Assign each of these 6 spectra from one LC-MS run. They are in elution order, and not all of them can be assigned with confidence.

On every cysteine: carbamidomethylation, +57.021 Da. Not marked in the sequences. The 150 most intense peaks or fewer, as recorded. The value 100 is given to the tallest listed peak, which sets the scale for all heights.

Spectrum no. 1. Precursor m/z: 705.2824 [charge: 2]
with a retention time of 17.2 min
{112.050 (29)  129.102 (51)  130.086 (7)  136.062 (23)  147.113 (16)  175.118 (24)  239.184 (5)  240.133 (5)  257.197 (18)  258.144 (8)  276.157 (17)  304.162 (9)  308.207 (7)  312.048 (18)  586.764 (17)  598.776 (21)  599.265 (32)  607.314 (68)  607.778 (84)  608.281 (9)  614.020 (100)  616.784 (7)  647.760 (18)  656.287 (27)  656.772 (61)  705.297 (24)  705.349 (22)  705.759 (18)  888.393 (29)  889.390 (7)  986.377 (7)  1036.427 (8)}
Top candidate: KKS(+79.97)PSES(+79.97)TEEK
P(correct): 40%
Not ruled out: KKS(+79.97)PS(+79.97)ESTEEK - 35%; KKS(+79.97)PSEST(+79.97)EEK - 15%
Observed mass: 1408.550 Da
Labelled peaks, taking the likeliest candidate: 129.10 y1-18, 888.39 y8-98, 656.29 precursor-98^2, 257.20 b2, 276.16 y2, 147.11 y1, 1036.43 b9-98, 258.14 y2-18, 889.39 y8-98 13C, 130.09 y1-17, 986.38 y8, 239.18 b2-18

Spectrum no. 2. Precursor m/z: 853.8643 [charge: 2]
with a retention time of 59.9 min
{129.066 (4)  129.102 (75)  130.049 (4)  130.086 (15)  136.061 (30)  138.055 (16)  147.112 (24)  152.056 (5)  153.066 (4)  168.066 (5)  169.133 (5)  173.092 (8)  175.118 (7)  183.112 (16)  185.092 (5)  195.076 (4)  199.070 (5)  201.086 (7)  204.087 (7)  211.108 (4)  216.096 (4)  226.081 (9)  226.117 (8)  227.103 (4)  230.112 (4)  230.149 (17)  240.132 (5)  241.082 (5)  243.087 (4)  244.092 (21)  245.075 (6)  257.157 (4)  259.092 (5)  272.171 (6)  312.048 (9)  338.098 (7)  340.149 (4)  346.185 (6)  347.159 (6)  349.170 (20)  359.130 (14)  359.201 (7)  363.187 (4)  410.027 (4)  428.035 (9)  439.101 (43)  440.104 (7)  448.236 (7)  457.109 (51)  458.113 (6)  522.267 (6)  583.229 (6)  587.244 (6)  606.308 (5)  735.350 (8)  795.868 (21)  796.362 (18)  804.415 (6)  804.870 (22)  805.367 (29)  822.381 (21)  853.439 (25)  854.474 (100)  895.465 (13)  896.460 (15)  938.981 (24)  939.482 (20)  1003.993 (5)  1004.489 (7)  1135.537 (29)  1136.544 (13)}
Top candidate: EDTKMS(+79.97)ISEGTVSDK
P(correct): 98%
Observed mass: 1705.714 Da
Labelled peaks: 129.10 y1-18, 1135.54 y11-98, 805.37 precursor-98^2 13C, 147.11 y1, 804.87 precursor-98^2, 822.38 y8, 349.17 y3, 130.09 y1-17, 1136.54 y11-98 13C, 735.35 y7, 1004.49 y10-98, 448.24 y4, 245.08 b2, 587.24 b5-18, 606.31 y6

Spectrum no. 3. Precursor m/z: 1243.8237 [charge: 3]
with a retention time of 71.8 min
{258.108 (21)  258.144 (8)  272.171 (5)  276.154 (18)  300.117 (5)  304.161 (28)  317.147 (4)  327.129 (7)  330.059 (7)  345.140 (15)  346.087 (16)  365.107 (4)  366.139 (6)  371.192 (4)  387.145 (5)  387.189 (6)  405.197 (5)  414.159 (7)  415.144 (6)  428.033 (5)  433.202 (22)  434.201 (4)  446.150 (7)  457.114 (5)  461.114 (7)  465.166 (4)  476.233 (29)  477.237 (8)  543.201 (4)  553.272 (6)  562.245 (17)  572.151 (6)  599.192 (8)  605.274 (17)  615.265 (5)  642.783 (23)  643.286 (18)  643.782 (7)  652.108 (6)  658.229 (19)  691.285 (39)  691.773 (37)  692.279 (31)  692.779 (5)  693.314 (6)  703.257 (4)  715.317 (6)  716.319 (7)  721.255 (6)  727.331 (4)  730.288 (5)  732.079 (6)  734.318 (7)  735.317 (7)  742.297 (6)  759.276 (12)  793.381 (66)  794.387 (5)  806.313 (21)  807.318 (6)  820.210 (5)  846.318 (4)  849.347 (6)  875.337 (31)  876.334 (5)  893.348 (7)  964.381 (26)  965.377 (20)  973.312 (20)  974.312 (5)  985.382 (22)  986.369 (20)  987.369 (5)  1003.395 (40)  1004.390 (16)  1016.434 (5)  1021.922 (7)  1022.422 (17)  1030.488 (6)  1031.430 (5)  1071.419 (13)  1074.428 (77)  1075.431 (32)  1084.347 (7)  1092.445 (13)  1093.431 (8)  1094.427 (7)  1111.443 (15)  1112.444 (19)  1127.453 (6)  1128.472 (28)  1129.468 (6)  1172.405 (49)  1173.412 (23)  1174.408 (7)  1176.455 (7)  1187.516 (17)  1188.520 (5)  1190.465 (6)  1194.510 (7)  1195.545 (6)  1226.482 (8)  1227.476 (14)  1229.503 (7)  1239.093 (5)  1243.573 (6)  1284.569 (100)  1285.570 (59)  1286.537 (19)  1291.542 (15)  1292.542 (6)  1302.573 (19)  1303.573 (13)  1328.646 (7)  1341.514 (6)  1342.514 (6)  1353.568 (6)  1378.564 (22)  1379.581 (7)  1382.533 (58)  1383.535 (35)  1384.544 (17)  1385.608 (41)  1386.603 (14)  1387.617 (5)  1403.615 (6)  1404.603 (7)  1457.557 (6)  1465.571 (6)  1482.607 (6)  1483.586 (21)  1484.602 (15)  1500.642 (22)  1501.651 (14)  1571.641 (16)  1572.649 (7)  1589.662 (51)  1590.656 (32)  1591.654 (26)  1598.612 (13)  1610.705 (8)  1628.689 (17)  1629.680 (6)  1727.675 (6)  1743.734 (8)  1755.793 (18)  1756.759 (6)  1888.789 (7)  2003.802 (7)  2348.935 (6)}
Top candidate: TSSSSSDSSTNLHSPNPSDDGADTPLAQS(+79.97)DEEEER
P(correct): 90%
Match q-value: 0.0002
Protein: Dysbindin domain containing 2 (DBNDD2, F7FE40)
Observed mass: 3728.449 Da
Labelled peaks: 1284.57 y11-98, 1074.43 y9-98, 1285.57 y11-98 13C, 1382.53 y11, 1589.66 b16, 1172.41 y9, 1385.61 y12-98, 1003.40 y8-98, 691.29 y5, 691.77 y11^2, 1383.54 y11 13C, 1075.43 y9-98 13C, 1590.66 b16 13C, 692.28 y11^2 13C, 875.34 y7-98, 304.16 y2, 1591.65 b16 13C2, 1173.41 y9 13C, 642.78 y11-98^2, 1500.64 y13-98, 1378.56 b14, 433.20 y3, 258.11 b3-18, 1483.59 y12, 806.31 y6, 973.31 y7, 643.29 y11-98^2 13C, 1187.52 y10-98, 562.25 y4, 1628.69 y15-98, 1384.54 y11 13C2, 1004.39 y8-98 13C, 1571.64 b16-18, 345.14 b4-18, 1291.54 b13, 1484.60 y12 13C, 1386.60 y12-98 13C, 1501.65 y13-98 13C, 1598.61 y13, 1743.73 y16-98, 1084.35 y8-17, 414.16 int. NPSD, 1572.65 b16-18 13C, 1174.41 y9 13C2, 1176.46 y21^2, 1888.79 b19, 2003.80 b20, 693.31 y12-98^2, 721.26 b8-18, 742.30 y12^2, 1629.68 y15-98 13C, 415.14 int. PSDD, 807.32 y6 13C, 1292.54 b13 13C, 1727.68 y32^2, 1465.57 y12-18, 876.33 y7-98 13C, 1188.52 y10-98 13C, 1387.62 y12-98 13C2, 974.31 y7 13C, 692.78 y11^2 13C2, 300.12 int. PSD, 543.20 int. PSDDGA

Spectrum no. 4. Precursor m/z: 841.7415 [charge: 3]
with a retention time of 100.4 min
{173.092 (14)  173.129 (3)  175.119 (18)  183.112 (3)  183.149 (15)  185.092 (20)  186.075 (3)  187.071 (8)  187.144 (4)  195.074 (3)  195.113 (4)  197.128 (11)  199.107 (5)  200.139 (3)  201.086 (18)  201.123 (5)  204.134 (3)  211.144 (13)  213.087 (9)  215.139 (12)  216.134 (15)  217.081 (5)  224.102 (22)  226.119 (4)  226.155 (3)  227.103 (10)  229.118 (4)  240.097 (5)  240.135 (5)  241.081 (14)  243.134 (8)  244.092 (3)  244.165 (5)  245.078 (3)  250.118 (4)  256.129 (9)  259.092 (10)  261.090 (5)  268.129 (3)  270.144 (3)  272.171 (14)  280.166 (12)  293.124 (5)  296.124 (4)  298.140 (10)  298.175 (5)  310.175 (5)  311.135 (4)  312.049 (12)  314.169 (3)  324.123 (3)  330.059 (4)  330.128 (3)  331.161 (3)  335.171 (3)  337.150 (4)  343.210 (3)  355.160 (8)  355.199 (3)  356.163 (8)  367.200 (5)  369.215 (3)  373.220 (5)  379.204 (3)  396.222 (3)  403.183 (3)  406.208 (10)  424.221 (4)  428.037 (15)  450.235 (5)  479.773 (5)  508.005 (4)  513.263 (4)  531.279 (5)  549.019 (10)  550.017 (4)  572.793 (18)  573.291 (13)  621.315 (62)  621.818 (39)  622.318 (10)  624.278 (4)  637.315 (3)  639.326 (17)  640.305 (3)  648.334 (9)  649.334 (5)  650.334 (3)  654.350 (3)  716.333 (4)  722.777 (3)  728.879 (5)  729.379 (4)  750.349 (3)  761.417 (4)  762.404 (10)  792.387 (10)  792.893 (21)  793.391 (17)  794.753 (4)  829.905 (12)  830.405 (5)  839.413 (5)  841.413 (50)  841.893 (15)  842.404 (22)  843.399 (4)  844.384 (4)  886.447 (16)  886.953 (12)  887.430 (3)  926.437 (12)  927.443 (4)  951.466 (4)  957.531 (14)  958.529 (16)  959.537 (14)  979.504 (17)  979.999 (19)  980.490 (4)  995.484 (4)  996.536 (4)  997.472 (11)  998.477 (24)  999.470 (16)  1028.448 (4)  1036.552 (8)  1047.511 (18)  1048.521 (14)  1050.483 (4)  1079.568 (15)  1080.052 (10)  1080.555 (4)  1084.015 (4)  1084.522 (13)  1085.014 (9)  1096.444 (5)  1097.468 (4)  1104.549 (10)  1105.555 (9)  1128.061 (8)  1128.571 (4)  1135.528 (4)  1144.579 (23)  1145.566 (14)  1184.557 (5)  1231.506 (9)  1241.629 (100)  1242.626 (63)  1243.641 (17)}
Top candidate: S(+79.97)TPSLSVLSDSKPPPSTYQQAPR
P(correct): 60%
Not ruled out: ST(+79.97)PSLSVLSDSKPPPSTYQQAPR - 35%; STPS(+79.97)LSVLSDSKPPPSTYQQAPR - 5%
Observed mass: 2522.203 Da
Labelled peaks, taking the likeliest candidate: 1241.63 y11, 1242.63 y11 13C, 621.32 y11^2, 621.82 y11^2 13C, 1144.58 y10, 980.00 y18^2 13C, 1047.51 y9, 572.79 y10^2, 175.12 y1, 979.50 y18^2, 886.45 y16^2, 1079.57 y20^2, 1048.52 y9 13C, 272.17 y2, 573.29 y10^2 13C, 829.91 y15^2, 886.95 y16^2 13C, 280.17 int. PSL-18, 762.40 y6, 622.32 y11^2 13C2, 355.16 b4-98, 728.88 y13^2, 298.18 int. PSL, 830.41 y15^2 13C, 729.38 y13^2 13C, 654.35 b7-98, 343.21 y3, 331.16 int. DSK, 403.18 int. LSDS, 268.13 b3-98

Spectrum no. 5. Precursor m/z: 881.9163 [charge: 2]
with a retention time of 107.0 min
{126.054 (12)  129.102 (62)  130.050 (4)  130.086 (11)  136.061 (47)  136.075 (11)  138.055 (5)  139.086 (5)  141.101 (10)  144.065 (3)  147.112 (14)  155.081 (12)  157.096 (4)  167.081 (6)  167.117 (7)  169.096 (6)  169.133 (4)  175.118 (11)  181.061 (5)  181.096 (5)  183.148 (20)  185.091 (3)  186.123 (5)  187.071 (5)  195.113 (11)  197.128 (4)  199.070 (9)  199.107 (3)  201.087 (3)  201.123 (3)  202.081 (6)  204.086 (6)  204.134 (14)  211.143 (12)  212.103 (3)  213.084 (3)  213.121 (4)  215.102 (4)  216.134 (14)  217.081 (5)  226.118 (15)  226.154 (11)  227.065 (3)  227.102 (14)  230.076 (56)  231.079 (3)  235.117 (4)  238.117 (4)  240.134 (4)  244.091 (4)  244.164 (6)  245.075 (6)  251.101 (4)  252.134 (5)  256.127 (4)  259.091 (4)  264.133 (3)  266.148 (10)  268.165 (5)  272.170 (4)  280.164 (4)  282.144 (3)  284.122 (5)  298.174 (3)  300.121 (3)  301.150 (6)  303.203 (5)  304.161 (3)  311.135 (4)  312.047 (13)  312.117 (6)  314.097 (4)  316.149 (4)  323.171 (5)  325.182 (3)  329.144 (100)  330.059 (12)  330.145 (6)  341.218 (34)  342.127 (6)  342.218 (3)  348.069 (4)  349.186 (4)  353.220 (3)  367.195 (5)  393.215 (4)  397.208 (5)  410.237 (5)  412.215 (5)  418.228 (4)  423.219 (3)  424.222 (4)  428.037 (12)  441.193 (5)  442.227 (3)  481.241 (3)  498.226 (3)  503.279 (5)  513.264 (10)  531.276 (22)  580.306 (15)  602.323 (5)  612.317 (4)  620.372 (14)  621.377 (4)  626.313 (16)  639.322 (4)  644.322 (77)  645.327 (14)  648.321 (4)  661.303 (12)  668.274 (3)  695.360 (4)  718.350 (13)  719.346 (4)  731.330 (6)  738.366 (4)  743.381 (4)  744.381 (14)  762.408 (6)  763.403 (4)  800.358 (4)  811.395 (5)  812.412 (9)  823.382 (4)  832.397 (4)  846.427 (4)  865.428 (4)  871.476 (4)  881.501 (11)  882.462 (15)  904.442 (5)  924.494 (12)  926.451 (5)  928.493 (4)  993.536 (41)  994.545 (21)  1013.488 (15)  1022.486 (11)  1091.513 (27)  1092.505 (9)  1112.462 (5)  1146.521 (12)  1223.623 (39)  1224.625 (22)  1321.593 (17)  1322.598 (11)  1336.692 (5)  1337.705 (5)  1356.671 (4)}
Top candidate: NDVLPLSNS(+79.97)VPEDVGK
P(correct): 95%
Not ruled out: NDVLPLS(+79.97)NSVPEDVGK - 5%
Observed mass: 1761.818 Da
Labelled peaks, taking the likeliest candidate: 329.14 b3, 644.32 y6, 129.10 y1-18, 230.08 b2, 1223.62 y12-98, 1224.63 y12-98 13C, 1321.59 y12, 626.31 y6-18, 1013.49 y10-98, 204.13 y2, 645.33 y6 13C, 147.11 y1, 661.30 y12^2, 130.09 y1-17, 1322.60 y12 13C, 812.41 y8-98, 312.12 b3-17, 301.15 a3, 342.13 int. PED, 330.15 b3 13C, 202.08 a2, 412.22 int. PLSN, 303.20 y3, 926.45 y9-98, 441.19 int. VPED, 186.12 y2-18, 280.16 int. PLS-18, 612.32 y12-98^2, 418.23 y4, 311.14 b3-18, 424.22 b4-18, 298.17 int. PLS, 231.08 b2 13C, 442.23 b4

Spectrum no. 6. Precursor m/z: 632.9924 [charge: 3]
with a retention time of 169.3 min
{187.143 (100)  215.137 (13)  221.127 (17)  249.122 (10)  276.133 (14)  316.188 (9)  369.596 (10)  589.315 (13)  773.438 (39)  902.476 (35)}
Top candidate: TITFEQFQEALEELAK
P(correct): 90%
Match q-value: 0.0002
Observed mass: 1895.955 Da
Labelled peaks: 187.14 a2, 773.44 y7, 902.48 y8, 221.13 int. TF-28, 276.13 int. QF, 589.32 y5, 215.14 b2, 249.12 int. TF, 316.19 b3

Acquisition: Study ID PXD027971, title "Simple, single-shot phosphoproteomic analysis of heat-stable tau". The study covers Macaca mulatta and Rattus norvegicus. Sample conditions: material: dorsolateral prefrontal cortex; time: 28.6 years of age; age group: aged; extract: heat-stable fraction, TiO2 phosphopeptide enrichment. Protease for the digest: trypsin. Note that the instrument was Q Exactive.